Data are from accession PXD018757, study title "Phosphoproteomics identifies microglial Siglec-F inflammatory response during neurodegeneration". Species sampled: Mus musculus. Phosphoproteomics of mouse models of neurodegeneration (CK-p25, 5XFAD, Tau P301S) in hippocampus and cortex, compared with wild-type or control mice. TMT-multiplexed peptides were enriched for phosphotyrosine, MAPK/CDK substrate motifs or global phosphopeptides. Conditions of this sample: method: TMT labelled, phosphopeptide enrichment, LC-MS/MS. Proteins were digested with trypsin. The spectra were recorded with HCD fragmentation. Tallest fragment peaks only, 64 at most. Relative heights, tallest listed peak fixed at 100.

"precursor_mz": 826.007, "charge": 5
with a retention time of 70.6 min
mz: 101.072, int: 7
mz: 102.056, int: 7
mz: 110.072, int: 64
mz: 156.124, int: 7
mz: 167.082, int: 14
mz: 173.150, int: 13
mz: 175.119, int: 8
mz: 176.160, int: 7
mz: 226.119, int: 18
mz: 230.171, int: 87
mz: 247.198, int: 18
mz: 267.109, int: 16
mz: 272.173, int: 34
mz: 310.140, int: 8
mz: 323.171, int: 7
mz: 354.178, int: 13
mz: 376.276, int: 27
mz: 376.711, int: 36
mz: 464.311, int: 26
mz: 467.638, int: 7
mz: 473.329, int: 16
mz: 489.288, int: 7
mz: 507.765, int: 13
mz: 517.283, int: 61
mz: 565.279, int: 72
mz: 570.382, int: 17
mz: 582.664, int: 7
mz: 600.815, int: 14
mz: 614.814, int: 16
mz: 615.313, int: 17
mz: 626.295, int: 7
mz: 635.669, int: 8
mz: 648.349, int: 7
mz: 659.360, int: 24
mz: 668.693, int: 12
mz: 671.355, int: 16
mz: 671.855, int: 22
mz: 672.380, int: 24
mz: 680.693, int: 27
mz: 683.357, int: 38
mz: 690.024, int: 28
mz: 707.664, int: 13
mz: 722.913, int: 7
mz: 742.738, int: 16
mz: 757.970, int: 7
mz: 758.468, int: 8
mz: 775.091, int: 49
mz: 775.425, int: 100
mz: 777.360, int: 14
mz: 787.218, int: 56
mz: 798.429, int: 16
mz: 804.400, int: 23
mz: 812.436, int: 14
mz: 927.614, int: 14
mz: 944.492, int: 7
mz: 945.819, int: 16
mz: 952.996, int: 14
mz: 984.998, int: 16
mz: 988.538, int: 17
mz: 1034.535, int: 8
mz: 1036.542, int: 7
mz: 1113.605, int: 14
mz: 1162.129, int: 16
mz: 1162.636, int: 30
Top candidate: [TMT6plex]-TGEPS[Phospho]PPHDVLHEPPDTVS[Phospho]DDDK[TMT6plex]DHGK[TMT6plex]K[TMT6plex], weak; or [TMT6plex]-TGEPS[Phospho]PPHDVLHEPPDT[Phospho]VSDDDK[TMT6plex]DHGK[TMT6plex]K[TMT6plex], weak
Species: Mus musculus
What each peak is, taking the likeliest candidate:
- y1, 376.28
- y4, 927.61
- y4(2+), 464.31
- y7(2+), 757.97
- b3, 517.28
- y14-H3PO4(2+), 1113.61
- y15-H3PO4(2+), 1162.13
- b5-H3PO4, 683.36
- b8-H3PO4(2+), 507.77
- b9-H3PO4(2+), 565.28
- b10-H3PO4(2+), 614.81
- b11-H3PO4(2+), 671.36
- b13-H3PO4(2+), 804.40
- a3, 489.29
- internal PPD, 310.14
- immonium E, 102.06
- immonium H, 110.07
- intact tag, 230.17
- b10-H3PO4(2+) iso1, 615.31
- b11-H3PO4(2+) iso1, 671.86
- y7(2+) iso1, 758.47
- y15-H3PO4(2+) iso1, 1162.64